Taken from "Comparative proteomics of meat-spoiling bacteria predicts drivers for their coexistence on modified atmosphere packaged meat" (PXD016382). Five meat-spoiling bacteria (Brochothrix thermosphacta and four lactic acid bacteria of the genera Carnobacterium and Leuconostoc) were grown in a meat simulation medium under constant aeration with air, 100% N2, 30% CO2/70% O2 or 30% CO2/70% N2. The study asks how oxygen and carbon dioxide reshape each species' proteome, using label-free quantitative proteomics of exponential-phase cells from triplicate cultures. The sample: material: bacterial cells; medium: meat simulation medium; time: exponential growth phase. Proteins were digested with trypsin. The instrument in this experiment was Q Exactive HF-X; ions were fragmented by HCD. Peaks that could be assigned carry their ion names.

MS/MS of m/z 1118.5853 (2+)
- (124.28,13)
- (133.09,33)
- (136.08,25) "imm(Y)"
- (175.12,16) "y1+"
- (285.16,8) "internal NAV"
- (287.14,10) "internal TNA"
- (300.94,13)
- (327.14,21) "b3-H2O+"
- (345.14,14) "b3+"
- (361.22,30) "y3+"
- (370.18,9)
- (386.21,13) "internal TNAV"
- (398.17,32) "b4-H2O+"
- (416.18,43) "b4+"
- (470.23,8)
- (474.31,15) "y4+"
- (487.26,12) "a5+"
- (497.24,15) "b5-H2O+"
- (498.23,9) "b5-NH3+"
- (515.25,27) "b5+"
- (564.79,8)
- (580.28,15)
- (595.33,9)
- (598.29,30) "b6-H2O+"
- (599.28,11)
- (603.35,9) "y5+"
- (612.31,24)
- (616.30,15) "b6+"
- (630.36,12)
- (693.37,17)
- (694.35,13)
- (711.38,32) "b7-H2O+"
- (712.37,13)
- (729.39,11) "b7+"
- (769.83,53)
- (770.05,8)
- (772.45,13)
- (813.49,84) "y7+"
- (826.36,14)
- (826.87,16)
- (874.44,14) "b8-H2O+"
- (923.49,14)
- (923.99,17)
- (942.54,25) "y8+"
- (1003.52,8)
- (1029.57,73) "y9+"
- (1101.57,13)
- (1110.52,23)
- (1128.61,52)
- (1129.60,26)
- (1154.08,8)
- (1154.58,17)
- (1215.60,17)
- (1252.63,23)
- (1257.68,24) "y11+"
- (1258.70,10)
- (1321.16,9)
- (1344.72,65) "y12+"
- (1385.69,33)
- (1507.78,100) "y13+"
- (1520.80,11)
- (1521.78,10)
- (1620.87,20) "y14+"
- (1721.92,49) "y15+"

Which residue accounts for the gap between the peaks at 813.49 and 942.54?
The match is glutamate (E): gap 129.05, residue mass 129.04.

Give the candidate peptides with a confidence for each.
  ETNAVTIYSEVSEPIEISVR [0.99]

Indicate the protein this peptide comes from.
Coenzyme A biosynthesis bifunctional protein CoaBC (coaBC, A0AAW9JXM5, Carnobacterium maltaromaticum), residues 363 to 382.

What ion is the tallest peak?
Assignment for m/z 1507.78: y13+, i.e. the last 13 residues (YSEVSEPIEISVR), charge 1+.

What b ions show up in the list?
b3, b4, b5, b6 and b7.